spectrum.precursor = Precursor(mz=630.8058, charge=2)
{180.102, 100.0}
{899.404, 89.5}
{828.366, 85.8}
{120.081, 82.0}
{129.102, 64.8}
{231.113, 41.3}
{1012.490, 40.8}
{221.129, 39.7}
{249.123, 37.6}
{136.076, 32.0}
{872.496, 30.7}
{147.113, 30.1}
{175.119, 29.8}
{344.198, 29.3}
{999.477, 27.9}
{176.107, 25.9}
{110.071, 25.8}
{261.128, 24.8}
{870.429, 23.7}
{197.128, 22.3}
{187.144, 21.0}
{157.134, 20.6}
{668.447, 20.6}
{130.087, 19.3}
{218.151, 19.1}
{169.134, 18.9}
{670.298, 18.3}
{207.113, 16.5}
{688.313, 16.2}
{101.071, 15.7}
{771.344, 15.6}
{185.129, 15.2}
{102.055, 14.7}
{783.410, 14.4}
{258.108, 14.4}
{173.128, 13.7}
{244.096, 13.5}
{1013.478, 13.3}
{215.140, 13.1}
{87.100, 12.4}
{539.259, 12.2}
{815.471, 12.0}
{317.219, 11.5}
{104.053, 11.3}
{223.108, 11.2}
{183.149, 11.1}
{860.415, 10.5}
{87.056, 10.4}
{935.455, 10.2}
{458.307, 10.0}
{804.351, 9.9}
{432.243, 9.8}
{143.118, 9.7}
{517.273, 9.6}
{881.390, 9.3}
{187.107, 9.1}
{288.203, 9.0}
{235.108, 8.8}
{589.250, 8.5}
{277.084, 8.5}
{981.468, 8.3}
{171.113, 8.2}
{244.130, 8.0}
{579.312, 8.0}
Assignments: {"y1 +R": 175.119, "y4 +NYS": 539.259, "y5 +M": 670.298, "y6 +T": 771.344, "y7 +G": 828.366, "y8 +A": 899.404, "y9 +I": 1012.490, "b2 +FT": 249.123, "y8-18": 881.390, "b2-18": 231.113, "b3-18": 344.198, "a2": 221.129, "internal IA-28": 157.134, "internal IA": 185.129, "internal TI-28": 187.144, "internal TI-18": 197.128, "internal TI": 215.140, "Imm-N": 87.056, "Imm-M": 104.053, "Imm-F": 120.081, "Imm-Y": 136.076}
Top hit: FTIAGTMNYSR, probability 99%
Error: +0.2 ppm; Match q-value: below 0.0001; Observed mass: 1259.597 Da; Order not fixed by the main ion series: F1-T2, N8-S10

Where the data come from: The sample is from Maribacter sp. MAR_2009_72. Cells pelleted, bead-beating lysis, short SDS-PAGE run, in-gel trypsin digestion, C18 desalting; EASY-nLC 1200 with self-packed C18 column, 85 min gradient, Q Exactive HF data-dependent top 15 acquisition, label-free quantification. Digest: trypsin. Fragmentation: HCD; instrument: Q Exactive HF.